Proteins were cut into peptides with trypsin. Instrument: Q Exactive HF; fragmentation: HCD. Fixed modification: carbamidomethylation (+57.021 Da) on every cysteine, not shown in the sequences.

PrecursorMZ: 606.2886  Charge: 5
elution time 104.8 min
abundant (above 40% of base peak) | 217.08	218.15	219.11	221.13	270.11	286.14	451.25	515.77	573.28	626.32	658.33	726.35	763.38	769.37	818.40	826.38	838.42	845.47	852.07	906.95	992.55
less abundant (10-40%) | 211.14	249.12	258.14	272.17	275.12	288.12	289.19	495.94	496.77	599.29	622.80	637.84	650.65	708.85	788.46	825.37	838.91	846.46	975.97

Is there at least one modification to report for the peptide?
No.

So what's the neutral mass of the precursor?
A neutral mass of 3026.407 Da follows from (m/z − 1.00728) × 5.

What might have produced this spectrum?
  DTAGETFENIHHSATTAVDEARENAAAAK: secure

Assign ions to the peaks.
y17++	838.42
y11++	573.28
b2+	217.08
y23+++	818.40
b3-H2O+	270.11
internal TF-CO	221.13
y9++	451.25
y18++	906.95
y22+++	769.37
y24+++	852.07
y2+	218.15
y21+++	726.35
internal AVD	286.14
y13++	658.33
y10++	515.77
internal TF	249.12
y12++	622.80
y19+++	650.65
y3+	289.19
b3+	288.12
internal HH	275.12
y14++	708.85

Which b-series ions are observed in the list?
b2 and b3.

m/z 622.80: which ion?
The peak at m/z 622.80 belongs to y12++, i.e. the last 12 residues (VDEARENAAAAK), charge 2+.

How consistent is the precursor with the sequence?
The error is +3.3 ppm relative to the theoretical m/z of 606.2866.